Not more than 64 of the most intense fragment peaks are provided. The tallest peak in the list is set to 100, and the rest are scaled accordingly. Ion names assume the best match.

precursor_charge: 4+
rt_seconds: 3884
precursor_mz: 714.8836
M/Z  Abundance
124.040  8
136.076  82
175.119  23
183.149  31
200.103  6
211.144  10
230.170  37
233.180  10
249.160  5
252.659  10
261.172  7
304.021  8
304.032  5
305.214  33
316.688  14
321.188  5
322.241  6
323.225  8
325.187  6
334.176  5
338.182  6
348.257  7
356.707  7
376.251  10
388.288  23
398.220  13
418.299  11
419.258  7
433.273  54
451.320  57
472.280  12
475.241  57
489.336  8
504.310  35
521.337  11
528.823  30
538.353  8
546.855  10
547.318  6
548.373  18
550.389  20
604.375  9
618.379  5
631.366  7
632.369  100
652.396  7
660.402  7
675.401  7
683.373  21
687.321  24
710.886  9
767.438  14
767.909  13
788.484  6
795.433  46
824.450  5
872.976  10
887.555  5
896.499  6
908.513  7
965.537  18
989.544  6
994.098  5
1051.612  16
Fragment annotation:
- 175.119: y1+
- 338.182: y2+
- 475.241: y3+
- 687.321: y5+
- 710.886: y9++
- 767.909: y10++
- 824.450: y11++
- 872.976: y12++
- 433.273: b1+
- 504.310: b2+
- 632.369: b3+
- 795.433: b4+
- 908.513: b5+
- 965.537: b6+
- 604.375: a3+
- 767.438: a4+
- 183.149: internal-PI-CO
- 200.103: internal-AQ
- 211.144: internal-PI
- 325.187: internal-PIN
- 334.176: internal-YLG
- 136.076: immonium Y
- 305.214: whole tag
Match: [TMTpro]-QAQYLGM[Oxidation]PINGPFK[TMTpro]PDHYR
ID confidence: almost certain, 99%
Monoisotopic mass: 2855.5038 Da
Error: +0.5 ppm
Cleavages seen: 14 of 18
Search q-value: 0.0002
Protein's organism: Rattus norvegicus
Precursor neutral mass: 2855.505 Da

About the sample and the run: Material from Rattus norvegicus was analysed. The sample: strain: Wistar (RjHan:WI), male; material: liver; fraction: 1. The enzyme used for digestion was trypsin. Acquired on Q Exactive HF with HCD.